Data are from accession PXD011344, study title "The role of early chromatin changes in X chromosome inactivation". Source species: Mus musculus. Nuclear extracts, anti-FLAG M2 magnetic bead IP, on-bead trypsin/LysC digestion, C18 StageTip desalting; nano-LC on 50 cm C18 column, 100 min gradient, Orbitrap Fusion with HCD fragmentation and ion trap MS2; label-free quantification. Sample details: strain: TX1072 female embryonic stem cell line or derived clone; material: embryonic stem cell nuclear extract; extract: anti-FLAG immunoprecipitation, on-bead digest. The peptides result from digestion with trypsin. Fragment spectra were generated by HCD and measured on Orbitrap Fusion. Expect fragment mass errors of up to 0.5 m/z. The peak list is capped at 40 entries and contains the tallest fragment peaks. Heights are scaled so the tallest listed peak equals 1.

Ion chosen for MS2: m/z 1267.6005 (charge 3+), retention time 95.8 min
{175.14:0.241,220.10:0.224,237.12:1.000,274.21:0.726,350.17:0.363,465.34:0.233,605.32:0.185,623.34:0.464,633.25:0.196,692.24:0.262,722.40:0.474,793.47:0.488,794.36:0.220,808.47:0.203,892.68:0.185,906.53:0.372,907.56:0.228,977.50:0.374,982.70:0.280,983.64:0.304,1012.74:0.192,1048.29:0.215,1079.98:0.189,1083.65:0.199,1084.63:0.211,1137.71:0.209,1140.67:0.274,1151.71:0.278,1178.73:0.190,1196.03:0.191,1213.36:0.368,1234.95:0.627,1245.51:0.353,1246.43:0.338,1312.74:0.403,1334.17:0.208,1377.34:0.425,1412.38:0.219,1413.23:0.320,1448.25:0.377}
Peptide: VHLDSAVALAAESPVNMMPWQGDTNN(deam)MIDRFDVR (0.25) / VHLDSAVALAAESPVNMMPWQGDTN(deam)NMIDRFDVR (0.25) / VHLDSAVALAAESPVNMMPWQ(deam)GDTNNMIDRFDVR (0.20) / VHLDSAVALAAESPVN(deam)MMPWQGDTNNMIDRFDVR (0.15) / anything else (0.15)
Localization is not certain.
Labelled peaks, taking the likeliest candidate: b2 (237.12); y2 (274.21); y33+++ (1234.95); b8 (793.47); b7 (722.40); b6 (623.34); y23++ (1377.34); y22++ (1312.74); y25++ (1448.25); b10 (977.50); b9 (906.53); b3 (350.17); y5 (692.24); y1 (175.14); b4 (465.34); b9 iso1 (907.56); b2-NH3 (220.10); b8 iso1 (794.36); y17++ (1048.29); b13++ (633.25); b6-H2O (605.32)